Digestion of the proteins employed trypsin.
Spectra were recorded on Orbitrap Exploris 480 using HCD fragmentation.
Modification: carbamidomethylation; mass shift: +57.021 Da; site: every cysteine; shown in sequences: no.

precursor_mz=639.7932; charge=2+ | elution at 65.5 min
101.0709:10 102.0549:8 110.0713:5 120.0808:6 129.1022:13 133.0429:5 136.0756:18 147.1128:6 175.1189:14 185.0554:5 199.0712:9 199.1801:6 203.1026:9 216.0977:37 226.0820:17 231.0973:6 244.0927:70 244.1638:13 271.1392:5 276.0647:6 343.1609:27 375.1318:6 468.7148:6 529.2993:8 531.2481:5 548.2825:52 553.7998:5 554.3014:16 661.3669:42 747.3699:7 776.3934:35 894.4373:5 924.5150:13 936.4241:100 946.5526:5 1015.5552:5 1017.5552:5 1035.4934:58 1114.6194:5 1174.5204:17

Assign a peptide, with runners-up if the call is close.
NEVCDLPFER, 99%

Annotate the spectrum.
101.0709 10 ?
102.0549 8 Imm-E
110.0713 5 ?
120.0808 6 Imm-F
129.1022 13 ?
133.0429 5 Imm-C(cam)
136.0756 18 ?
147.1128 6 ?
175.1189 14 y1
185.0554 5 ?
199.0712 9 ?
199.1801 6 ?
203.1026 9 ?
216.0977 37 a2
226.0820 17 b2-H2O
231.0973 6 ?
244.0927 70 b2
244.1638 13 ?
271.1392 5 ?
276.0647 6 CD internal
343.1609 27 b3
375.1318 6 VCD internal
468.7148 6 y7²⁺
529.2993 8 ?
531.2481 5 ?
548.2825 52 y4
553.7998 5 ?
554.3014 16 ?
661.3669 42 y5
747.3699 7 ?
776.3934 35 y6
894.4373 5 ?
924.5150 13 ?
936.4241 100 y7
946.5526 5 ?
1015.5552 5 ?
1017.5552 5 ?
1035.4934 58 y8
1114.6194 5 ?
1174.5204 17 ?

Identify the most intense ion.
m/z 936.4241 is assigned as y7, that is, the last 7 residues (CDLPFER), charge 1+.

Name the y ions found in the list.
y1, y4, y5, y6, y7 and y8.

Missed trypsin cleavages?
No.

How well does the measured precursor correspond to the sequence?
The expected m/z is 639.7928, making the error +0.6 ppm.